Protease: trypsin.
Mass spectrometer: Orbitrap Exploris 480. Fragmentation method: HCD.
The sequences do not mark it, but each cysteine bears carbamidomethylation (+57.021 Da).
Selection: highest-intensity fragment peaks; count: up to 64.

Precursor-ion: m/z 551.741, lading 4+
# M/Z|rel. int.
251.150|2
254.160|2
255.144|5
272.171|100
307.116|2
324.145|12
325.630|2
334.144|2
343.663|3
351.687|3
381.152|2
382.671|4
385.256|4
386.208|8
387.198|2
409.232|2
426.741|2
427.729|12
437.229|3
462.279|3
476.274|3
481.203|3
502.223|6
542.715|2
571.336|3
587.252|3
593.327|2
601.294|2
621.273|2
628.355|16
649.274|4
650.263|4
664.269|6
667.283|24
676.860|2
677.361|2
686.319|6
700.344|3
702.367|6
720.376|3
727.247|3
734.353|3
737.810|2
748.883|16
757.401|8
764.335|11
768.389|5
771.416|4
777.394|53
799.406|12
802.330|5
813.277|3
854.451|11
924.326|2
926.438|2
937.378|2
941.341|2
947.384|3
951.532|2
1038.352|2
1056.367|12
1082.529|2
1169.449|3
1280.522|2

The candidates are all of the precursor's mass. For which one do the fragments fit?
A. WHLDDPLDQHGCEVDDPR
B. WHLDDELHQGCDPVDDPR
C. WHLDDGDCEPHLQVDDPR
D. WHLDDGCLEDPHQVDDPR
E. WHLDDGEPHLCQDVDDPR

WHLDDPLDQHGCEVDDPR, option A. b and y ions that find a matching peak: 14 for A, 9 for B, 9 for C, 9 for D and 9 for E.

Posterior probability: 99%
Marked peaks: y2 at 272.171; y3 at 387.198; y4 at 502.223; y5 at 601.294; y8 at 947.384; y11(2+) at 664.269; b2 at 324.145; b3 at 437.229; b5 at 667.283; b5(2+) at 334.144; b6 at 764.335; b6(2+) at 382.671; b12(2+) at 737.810; b13(2+) at 802.330; y2-18 at 254.160; y2-17 at 255.144; b5-18 at 649.274; a3 at 409.232; internal HL at 251.150; internal DQH at 381.152; internal HLDD at 481.203
Likely interfering peptide: VGGSNRDLPEGWIPR, 3+, precursor 551.62. Ions: y3 at 385.256; y4 at 571.336; y5 at 628.355; b7 at 686.319; y6 at 757.401; b8 at 799.406; y7 at 854.451